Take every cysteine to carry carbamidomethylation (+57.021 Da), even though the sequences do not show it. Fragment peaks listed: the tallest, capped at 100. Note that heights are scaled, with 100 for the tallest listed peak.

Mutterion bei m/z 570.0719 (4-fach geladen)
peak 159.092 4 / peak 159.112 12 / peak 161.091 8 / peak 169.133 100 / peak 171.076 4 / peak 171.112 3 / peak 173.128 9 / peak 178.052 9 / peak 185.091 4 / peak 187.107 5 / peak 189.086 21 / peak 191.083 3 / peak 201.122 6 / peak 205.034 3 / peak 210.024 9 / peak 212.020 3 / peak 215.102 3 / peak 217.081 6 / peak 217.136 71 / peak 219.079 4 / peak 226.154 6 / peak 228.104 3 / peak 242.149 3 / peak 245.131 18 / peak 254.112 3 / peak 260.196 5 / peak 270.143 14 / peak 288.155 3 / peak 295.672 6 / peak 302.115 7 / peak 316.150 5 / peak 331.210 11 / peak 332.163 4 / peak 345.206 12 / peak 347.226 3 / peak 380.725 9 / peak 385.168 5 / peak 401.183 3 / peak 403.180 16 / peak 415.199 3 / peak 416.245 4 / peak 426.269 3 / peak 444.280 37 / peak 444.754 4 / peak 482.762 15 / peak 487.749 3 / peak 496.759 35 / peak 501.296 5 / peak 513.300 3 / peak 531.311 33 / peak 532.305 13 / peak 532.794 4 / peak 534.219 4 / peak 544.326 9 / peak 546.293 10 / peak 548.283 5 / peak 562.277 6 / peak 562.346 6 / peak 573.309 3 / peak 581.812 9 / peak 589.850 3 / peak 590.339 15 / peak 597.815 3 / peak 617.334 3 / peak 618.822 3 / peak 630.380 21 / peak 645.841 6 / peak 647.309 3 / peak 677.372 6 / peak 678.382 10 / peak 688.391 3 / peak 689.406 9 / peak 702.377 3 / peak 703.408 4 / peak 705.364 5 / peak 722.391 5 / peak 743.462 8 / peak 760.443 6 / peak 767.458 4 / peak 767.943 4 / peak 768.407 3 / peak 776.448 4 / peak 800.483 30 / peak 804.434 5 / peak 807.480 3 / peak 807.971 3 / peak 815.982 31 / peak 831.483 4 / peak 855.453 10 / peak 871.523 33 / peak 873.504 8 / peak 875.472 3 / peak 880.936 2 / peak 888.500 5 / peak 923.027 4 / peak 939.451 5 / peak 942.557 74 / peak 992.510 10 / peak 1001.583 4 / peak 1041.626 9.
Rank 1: LMSTVDPKLNHVAAGLVSPSLK
Match confidence: firm, 99%
Mods: none
Calculated monoisotopic mass: 2276.2562 Da
Mass error: +1.0 ppm
Bonds covered: 18 of 21
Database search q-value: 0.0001
Precursor neutral mass: 2276.258 Da
Order not fixed by the main ion series: L1-M2, L9-N10, L21-K22
Assigned peaks: internal-VS-CO 159.112 | internal-ST-CO 161.091 | internal-ST-H2O 171.076 | internal-VA 171.112 | internal-TV-CO 173.128 | internal-SP 185.091 | internal-VS 187.107 | internal-ST 189.086 | internal-MS-CO 191.083 | internal-TV 201.122 | internal-VD 215.102 | a2 217.136 | internal-MS 219.079 | internal-PK 226.154 | internal-VAA 242.149 | b2 245.131 | y2 260.196 | internal-STV-H2O 270.143 | internal-STV 288.155 | internal-TVD 316.150 | b3 332.163 | y3 347.226 | internal-STVD 403.180 | b4-H2O 415.199 | y4-H2O 426.269 | y4 444.280 | y5-H2O 513.300 | y5 531.311 | y16^3 544.326 | y12^2 589.850 | internal-PKLNH 590.339 | b11^2 618.822 | y6 630.380 | b6 647.309 | y20^3 678.382 | internal-PKLNHV 689.406 | y14^2 703.408 | y7 743.462 | y15^2 767.458 | y8 800.483 | y16^2 815.982 | y9 871.523 | y17^2 873.504 | y18^2 923.027 | y10 942.557 | y11 1041.626

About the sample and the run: Species listed for the study: Homo sapiens and Mus musculus. Digestion enzyme: trypsin. Acquisition was done on Q Exactive.